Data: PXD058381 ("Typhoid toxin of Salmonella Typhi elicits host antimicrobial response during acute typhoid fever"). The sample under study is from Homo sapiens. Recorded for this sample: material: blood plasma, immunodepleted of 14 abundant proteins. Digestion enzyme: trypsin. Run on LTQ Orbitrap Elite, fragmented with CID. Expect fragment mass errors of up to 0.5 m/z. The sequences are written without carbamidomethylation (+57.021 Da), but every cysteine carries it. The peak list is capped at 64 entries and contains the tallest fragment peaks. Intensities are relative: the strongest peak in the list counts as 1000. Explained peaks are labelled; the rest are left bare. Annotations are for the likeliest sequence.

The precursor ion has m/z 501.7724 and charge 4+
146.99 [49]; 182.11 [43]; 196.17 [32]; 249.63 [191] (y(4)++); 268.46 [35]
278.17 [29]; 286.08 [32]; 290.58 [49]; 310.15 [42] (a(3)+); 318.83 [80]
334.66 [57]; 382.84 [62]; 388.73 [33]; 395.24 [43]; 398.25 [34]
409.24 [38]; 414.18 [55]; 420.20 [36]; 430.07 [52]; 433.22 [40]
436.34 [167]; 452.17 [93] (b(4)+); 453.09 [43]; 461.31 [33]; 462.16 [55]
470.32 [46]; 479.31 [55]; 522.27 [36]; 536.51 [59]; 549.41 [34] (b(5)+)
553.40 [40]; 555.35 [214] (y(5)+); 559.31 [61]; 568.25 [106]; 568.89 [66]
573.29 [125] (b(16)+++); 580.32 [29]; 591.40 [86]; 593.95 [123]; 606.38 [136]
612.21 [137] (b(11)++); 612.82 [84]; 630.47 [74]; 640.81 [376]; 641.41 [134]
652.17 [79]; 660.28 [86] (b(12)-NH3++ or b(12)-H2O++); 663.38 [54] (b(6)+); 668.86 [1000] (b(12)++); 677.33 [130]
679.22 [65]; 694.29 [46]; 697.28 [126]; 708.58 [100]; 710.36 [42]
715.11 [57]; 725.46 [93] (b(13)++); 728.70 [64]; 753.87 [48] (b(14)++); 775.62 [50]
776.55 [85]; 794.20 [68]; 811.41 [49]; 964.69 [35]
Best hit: HTVNPNMKEDGILGPIIR
Match confidence: 99%
Mods: none
Error: -0.9 ppm
Share of listed intensity explained: 37%
Backbone bonds with an ion: 8 of 17
Protein: Coagulation factor V (F5, P12259)
Residues: 407-424
Measured neutral mass: 2003.060 Da